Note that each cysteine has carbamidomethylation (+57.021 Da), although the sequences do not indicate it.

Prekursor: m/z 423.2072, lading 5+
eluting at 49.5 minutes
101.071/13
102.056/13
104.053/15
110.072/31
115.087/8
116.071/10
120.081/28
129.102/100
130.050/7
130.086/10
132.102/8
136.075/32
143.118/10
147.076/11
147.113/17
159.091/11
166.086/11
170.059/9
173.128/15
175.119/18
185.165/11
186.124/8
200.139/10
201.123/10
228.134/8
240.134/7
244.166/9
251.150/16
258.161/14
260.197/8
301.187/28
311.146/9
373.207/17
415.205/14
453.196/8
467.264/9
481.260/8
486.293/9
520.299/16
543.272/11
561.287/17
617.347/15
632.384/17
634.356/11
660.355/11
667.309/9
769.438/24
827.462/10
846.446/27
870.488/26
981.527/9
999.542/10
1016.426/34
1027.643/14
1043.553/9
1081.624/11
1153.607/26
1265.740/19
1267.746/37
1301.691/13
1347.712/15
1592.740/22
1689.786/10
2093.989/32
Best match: VCRHNYEGPETHTSLRR
P(correct): 0.99
Elemental formula: C87H138N32O28S; Share of listed intensity explained: 24%; Neutral mass: 2111.000 Da; Stretches of unproven order: V1-N5, Y6-E7, T13-R16
Fragment assignments:
101.071/13 "unassigned"
102.056/13 "Imm-E"
104.053/15 "unassigned"
110.072/31 "Imm-H"
115.087/8 "unassigned"
116.071/10 "unassigned"
120.081/28 "unassigned"
129.102/100 "unassigned"
130.050/7 "unassigned"
130.086/10 "unassigned"
132.102/8 "unassigned"
136.075/32 "Imm-Y"
143.118/10 "unassigned"
147.076/11 "unassigned"
147.113/17 "unassigned"
159.091/11 "unassigned"
166.086/11 "unassigned"
170.059/9 "unassigned"
173.128/15 "unassigned"
175.119/18 "y(1)"
185.165/11 "unassigned"
186.124/8 "unassigned"
200.139/10 "unassigned"
201.123/10 "unassigned"
228.134/8 "unassigned"
240.134/7 "unassigned"
244.166/9 "unassigned"
251.150/16 "unassigned"
258.161/14 "unassigned"
260.197/8 "unassigned"
301.187/28 "unassigned"
311.146/9 "unassigned"
373.207/17 "unassigned"
415.205/14 "unassigned"
453.196/8 "unassigned"
467.264/9 "unassigned"
481.260/8 "unassigned"
486.293/9 "unassigned"
520.299/16 "unassigned"
543.272/11 "unassigned"
561.287/17 "unassigned"
617.347/15 "unassigned"
632.384/17 "y(5)"
634.356/11 "unassigned"
660.355/11 "unassigned"
667.309/9 "b(5)"
769.438/24 "y(6)"
827.462/10 "unassigned"
846.446/27 "unassigned"
870.488/26 "y(7)"
981.527/9 "y(8)-18"
999.542/10 "y(8)"
1016.426/34 "b(8)"
1027.643/14 "unassigned"
1043.553/9 "unassigned"
1081.624/11 "unassigned"
1153.607/26 "y(10)"
1265.740/19 "unassigned"
1267.746/37 "unassigned"
1301.691/13 "unassigned"
1347.712/15 "unassigned"
1592.740/22 "unassigned"
1689.786/10 "unassigned"
2093.989/32 "unassigned"

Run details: The specimen is from Mus musculus. No protease step here; the peptides were measured undigested. Acquisition instrument: Q Exactive.